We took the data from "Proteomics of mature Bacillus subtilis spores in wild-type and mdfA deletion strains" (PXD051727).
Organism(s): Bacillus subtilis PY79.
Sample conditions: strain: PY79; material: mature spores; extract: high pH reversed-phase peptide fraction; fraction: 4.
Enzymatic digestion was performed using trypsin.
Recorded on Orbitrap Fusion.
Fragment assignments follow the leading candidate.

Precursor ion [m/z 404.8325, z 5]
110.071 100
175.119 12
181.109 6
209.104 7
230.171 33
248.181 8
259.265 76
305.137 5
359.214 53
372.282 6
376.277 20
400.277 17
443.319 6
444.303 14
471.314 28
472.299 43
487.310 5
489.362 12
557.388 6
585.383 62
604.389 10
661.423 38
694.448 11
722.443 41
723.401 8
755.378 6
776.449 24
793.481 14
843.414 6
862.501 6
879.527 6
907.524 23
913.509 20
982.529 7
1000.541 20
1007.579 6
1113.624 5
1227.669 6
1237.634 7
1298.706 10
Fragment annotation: 110.071 H immonium; 175.119 y1; 181.109 int(HA-CO); 209.104 int(HA); 230.171 whole tag; 359.214 b1; 444.303 a2; 472.299 b2; 487.310 int(K(tmt)E); 557.388 a3; 585.383 b3; 661.423 y3; 694.448 a4; 722.443 b4; 776.449 y4; 793.481 b5; 879.527 a6; 907.524 b6; 913.509 y5; 982.529 y6-H2O; 1000.541 y6; 1113.624 y7; 1227.669 y8; 1298.706 y9
Possible sequences:
- (tmt)-EILHANISHDK(tmt)ER, 0.99
PTMs: a TMT 6/10/11-plex tag on the N-terminus and a TMT 6/10/11-plex tag on K11 | Precursor mass error: -0.3 ppm | Matched intensity: 71% | Backbone bonds with an ion: 11 of 12 | Protein: Transcription-repair-coupling factor (mfd, P37474) | Protein positions: 261-273 | Residues the ladder does not order: K11-E12